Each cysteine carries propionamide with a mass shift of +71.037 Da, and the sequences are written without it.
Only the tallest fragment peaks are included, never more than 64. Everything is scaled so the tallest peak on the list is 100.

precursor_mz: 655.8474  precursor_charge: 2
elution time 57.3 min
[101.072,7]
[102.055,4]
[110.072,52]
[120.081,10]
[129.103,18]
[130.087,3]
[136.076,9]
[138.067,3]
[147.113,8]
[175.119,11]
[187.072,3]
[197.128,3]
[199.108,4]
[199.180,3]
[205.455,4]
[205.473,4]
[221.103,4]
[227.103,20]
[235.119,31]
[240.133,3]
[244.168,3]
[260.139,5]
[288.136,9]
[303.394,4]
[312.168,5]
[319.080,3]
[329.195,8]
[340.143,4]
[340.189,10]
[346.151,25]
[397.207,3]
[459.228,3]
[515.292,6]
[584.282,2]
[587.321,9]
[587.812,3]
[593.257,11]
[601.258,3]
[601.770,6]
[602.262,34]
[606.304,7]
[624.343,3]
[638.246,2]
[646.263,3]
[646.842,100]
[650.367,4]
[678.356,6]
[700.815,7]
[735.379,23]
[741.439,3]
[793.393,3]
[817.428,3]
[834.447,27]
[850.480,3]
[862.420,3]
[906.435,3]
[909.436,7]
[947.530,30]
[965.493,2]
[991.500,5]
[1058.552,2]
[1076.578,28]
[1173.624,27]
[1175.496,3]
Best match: HPEIVGYSVPGR, probability 0.99
Precursor mass error: +1.8 ppm
Matched intensity: 67%
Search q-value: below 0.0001
Protein: Dynamin-binding protein (DNMBP, Q6XZF7)
Taxon: Homo sapiens
Measured neutral mass: 1309.680 Da
Order not fixed by the main ion series: S8-V9, P10-G11
Peak assignments:
mz,ion
175.12,y1
329.20,y3
515.29,y5
678.36,y6
735.38,y7
834.45,y8
947.53,y9
1076.58,y10
1173.62,y11
587.32,y11++
235.12,b2
312.17,y3-NH3
817.43,y8-NH3
1058.55,y10-H2O
346.15,b3-H2O
459.23,b4-H2O
646.84,precursor-H2O++
197.13,internal VP
199.11,internal PE-CO
227.10,internal PE
340.19,internal PEI
102.06,immonium E
110.07,immonium H
136.08,immonium Y

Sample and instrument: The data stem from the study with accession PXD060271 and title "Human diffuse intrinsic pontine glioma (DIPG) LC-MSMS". Sample from Homo sapiens. Enzyme: trypsin. The peptide ions were fragmented by HCD; the mass spectrometer was Q Exactive HF.